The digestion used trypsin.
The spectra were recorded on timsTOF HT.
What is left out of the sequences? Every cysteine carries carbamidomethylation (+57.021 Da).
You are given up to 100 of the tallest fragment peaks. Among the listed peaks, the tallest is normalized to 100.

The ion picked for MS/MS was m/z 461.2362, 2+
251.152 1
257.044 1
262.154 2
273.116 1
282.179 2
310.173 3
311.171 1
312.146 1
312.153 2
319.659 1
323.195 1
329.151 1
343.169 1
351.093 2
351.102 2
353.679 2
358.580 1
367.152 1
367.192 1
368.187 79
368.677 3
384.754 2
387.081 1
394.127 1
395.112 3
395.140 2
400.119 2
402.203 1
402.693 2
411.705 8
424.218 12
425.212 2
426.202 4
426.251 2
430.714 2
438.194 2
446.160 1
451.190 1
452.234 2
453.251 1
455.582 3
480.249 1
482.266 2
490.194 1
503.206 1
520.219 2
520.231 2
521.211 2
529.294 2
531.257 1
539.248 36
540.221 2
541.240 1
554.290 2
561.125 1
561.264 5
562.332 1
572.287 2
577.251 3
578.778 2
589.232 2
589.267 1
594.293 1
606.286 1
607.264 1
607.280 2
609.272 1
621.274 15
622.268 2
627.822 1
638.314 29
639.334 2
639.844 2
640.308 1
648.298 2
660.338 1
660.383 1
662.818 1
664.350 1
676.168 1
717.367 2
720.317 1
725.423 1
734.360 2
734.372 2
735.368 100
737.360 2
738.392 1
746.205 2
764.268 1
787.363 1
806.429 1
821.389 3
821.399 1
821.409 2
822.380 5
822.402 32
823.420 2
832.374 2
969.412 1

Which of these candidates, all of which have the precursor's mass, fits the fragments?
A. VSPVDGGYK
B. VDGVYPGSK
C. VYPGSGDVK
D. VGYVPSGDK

Best fit: A

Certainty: high
Labelled peaks:
310.17  y2
367.19  y3
424.22  y4
539.25  y5
638.31  y6
319.66  y6²⁺
735.37  y7
368.19  y7²⁺
822.40  y8
411.71  y8²⁺
717.37  y7-H2O
402.69  y8-H2O²⁺
480.25  b5-H2O
594.29  b7-H2O
452.23  precursor-H2O²⁺
312.15  PVD internal